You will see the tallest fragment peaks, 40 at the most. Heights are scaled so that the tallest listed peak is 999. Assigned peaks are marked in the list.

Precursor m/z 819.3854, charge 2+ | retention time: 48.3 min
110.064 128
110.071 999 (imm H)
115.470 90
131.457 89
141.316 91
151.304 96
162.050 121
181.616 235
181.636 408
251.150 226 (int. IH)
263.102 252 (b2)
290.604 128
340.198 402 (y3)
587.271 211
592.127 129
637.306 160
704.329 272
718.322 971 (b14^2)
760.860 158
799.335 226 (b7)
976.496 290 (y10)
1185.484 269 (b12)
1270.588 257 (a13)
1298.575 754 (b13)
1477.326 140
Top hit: FDAEQAHGANSGIHIA [highly likely, 90%]
Modifications: none | Calculated monoisotopic mass: 1636.7594 Da | Error: -1.9 ppm | Explained intensity: 65% | Bond coverage: 6 of 15 | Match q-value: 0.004

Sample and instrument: Origin (species): Arabidopsis thaliana. The protein sample was treated with trypsin for digestion. For these measurements the instrument was Orbitrap Fusion and fragmentation was done by HCD.